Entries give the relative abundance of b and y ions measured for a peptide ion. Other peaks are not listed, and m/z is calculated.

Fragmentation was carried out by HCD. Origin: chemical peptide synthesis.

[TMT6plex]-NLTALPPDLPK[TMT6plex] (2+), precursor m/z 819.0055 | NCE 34
344.2131 : 0.140 b1
376.2757 : 0.230 y1
399.7498 : 0.010 y5(2+)
448.2762 : 0.070 y6(2+)
457.2972 : 0.140 b2
473.3285 : 0.400 y2
558.3448 : 0.180 b3
586.4125 : 0.370 y3
629.3820 : 0.590 b4
701.4395 : 0.070 y4
742.4661 : 0.940 b5
798.4922 : 0.120 y5
895.5450 : 1.000 y6
1008.6291 : 0.070 y7
1051.5985 : 0.130 b8
1079.6663 : 0.040 y8
1164.6826 : 0.050 b9
1180.7139 : 0.030 y9
1293.7980 : 0.030 y10

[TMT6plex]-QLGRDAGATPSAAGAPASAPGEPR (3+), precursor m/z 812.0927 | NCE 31
272.1717 : 0.500 y2
400.2348 : 0.083 b5(2+)
441.2274 : 0.250 y9(2+)
550.3065 : 0.250 b9(2+)
555.2885 : 0.167 y5
642.3489 : 0.167 b11(2+)
668.3362 : 0.083 y15(2+)
677.8674 : 0.250 b12(2+)
713.3860 : 0.417 b13(2+)
741.8967 : 0.500 b14(2+)
777.4153 : 1.000 b15(2+)
784.3948 : 0.083 y8
881.4476 : 1.000 y9
940.4948 : 0.083 b19(2+)
952.4847 : 0.083 y10
1009.5061 : 0.333 y11
1080.5432 : 0.167 y12
1082.0532 : 0.250 b22(2+)
1099.6057 : 0.167 b9
1335.6652 : 0.167 y15
1553.8234 : 0.083 b15

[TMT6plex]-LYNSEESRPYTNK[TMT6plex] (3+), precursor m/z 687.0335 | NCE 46
343.2543 : 1.000 b1
376.2757 : 0.450 y1
426.2448 : 0.020 y5(2+)
490.3187 : 0.350 y2
506.3176 : 0.520 b2
547.8114 : 0.100 y7(2+)
591.3663 : 0.480 y3
604.8091 : 0.020 b8(2+)
612.3327 : 0.020 y8(2+)
620.3605 : 0.490 b3
653.3354 : 0.020 b9(2+)
707.3926 : 0.280 b4
754.4297 : 0.210 y4
836.4351 : 0.340 b5
851.4824 : 0.440 y5
858.9232 : 0.020 y12(2+)
965.4777 : 0.140 b6
1052.5098 : 0.120 b7

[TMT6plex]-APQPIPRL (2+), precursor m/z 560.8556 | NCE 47
288.2030 : 0.030 y2
301.2073 : 1.000 b1
385.2558 : 0.260 y3
398.2601 : 0.090 b2
526.3187 : 0.790 b3
595.3926 : 0.160 y5
623.3714 : 0.030 b4
723.4512 : 0.010 y6
736.4555 : 0.040 b5
820.5040 : 0.140 y7

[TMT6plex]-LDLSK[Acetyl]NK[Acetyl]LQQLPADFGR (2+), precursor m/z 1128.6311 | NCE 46
175.1190 : 0.350 y1
232.1404 : 0.070 y2
343.2543 : 0.230 b1
379.2088 : 0.800 y3
458.2812 : 1.000 b2
494.2358 : 0.040 y4
565.2729 : 0.020 y5
571.3653 : 0.190 b3
658.3973 : 0.140 b4
662.3256 : 0.140 y6
775.4097 : 0.030 y7
828.5028 : 0.070 b5
903.4683 : 0.010 y8
942.5458 : 0.130 b6
1031.5269 : 0.010 y9
1112.6512 : 0.050 b7
1144.6110 : 0.010 y10
1225.7354 : 0.020 b8
1314.7164 : 0.010 y11